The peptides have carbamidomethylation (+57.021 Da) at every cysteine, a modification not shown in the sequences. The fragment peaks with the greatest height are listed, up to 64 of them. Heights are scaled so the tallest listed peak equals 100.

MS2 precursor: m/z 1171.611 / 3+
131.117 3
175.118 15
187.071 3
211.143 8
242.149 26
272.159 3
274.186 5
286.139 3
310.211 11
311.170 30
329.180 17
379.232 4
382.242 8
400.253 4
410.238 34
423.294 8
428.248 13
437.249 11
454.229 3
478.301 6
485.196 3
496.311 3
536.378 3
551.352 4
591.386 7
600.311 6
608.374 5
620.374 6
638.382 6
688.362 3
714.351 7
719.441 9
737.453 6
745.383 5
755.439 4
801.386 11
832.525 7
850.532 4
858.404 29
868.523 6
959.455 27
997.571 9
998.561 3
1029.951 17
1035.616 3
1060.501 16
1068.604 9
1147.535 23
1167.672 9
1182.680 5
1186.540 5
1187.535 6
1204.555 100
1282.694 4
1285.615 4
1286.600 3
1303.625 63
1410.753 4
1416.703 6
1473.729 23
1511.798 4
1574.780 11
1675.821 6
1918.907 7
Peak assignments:
175.118,y1 +R
274.186,y2 +V
437.249,y3 +Y
600.311,y4 +Y
714.351,y5 +N
801.386,y6 +S
858.404,y7 +G
959.455,y8 +T
1060.501,y9 +T
1147.535,y10 +S
1204.555,y11 +G
1303.625,y12 +V
1416.703,y13 +I
1473.729,y14 +G
1574.780,y15 +T
1675.821,y16 +T
1918.907,y18 +DQ
242.149,b2 +IQ
329.180,b3 +S
428.248,b4 +V
638.382,b6 +PL
737.453,b7 +V
850.532,b8 +I
1035.616,b10 +GQ
1182.680,b11 +F
1186.540,y11-H2O
1187.535,y11-NH3
1285.615,y12-H2O
1286.600,y12-NH3
311.170,b3-H2O
410.238,b4-H2O
620.374,b6-H2O
719.441,b7-H2O
832.525,b8-H2O
400.253,a4
211.143,internal PL
272.159,internal TGI
286.139,internal AVD
310.211,internal VPL
423.294,internal PLVI
608.374,internal PLVIGQ
Candidate: IQSVPLVIGQFLEAVDQTTGIVGSTTGSNYYVR, probability 99%
Modifications: none
Monoisotopic mass: 3511.8199 Da
Matched intensity: 82%
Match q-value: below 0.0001
Protein: 26S proteasome regulatory subunit 6B (LOC116303493, A0A6P8IRN0)
Residues: 79-111
Observed mass: 3511.811 Da
Residues whose order the peaks leave open: I1-Q2, P5-L6, G9-Q10, L12-V15, D16-Q17

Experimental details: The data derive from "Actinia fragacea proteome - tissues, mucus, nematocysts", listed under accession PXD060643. The biological source of the sample is Actinia fragacea. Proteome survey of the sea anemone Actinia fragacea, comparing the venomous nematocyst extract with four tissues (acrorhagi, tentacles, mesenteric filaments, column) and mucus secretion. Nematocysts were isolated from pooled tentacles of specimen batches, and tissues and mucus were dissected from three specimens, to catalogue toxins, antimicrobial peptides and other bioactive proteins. Proteins were proteolysed with trypsin. The instrument in this experiment was Q Exactive HF.